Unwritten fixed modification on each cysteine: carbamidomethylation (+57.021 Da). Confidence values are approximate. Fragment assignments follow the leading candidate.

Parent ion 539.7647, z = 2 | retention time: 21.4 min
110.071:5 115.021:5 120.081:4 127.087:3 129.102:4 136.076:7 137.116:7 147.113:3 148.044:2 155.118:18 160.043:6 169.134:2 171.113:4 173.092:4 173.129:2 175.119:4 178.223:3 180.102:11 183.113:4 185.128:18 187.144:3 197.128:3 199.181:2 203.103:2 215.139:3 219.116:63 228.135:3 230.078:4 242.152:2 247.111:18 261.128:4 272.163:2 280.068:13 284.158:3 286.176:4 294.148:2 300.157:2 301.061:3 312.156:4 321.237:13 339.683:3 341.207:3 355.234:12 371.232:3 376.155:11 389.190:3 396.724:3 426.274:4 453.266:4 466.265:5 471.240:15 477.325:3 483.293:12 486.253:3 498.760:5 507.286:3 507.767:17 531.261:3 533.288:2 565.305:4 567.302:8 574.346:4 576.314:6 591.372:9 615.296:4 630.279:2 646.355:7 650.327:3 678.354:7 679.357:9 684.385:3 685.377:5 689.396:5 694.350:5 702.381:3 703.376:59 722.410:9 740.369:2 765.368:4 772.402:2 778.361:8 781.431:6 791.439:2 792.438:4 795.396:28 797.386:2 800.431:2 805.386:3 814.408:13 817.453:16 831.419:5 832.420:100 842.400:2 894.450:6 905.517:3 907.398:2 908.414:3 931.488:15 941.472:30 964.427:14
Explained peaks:
mz,ion
136.076,immonium Y
171.113,int(GL)
183.113,b2-CH4SO
185.128,y1
219.116,a2
242.152,y4^2
247.111,b2
312.156,b3-CH4SO
355.234,y3
376.155,b3
466.265,y4-NH3
483.293,y4
507.767,prec-CH4SO^2
646.355,y5
703.376,y6
814.408,y7-H2O
832.420,y7
931.488,y8
Shortlist: {"M[Oxidation]VEGYQGLR[Label:13C(6)15N(4)]": 0.99}
PTMs: oxidation on M1 and a heavy SILAC label on R9
Error: -0.4 ppm
Matched intensity: 46%
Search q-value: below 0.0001
Protein match: Plectin (PLEC, Q15149)
Species: Homo sapiens
Precursor neutral mass: 1077.515 Da
Stretches of unproven order: G7-L8

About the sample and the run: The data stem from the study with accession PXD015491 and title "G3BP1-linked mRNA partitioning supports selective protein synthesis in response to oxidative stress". The sample comes from Homo sapiens. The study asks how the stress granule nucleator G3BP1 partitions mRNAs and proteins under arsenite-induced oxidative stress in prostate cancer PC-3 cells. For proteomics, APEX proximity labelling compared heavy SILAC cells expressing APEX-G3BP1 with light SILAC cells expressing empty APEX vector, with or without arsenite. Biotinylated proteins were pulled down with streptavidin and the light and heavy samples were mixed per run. Conditions of this sample: strain: PC-3; material: cells; extract: streptavidin pull-down of APEX-biotinylated proteins; silac mix: light empty-vector APEX control and heavy APEX-G3BP1. The protein sample was treated with trypsin for digestion. Tandem mass spectra were obtained on Orbitrap Fusion Lumos by means of HCD fragmentation.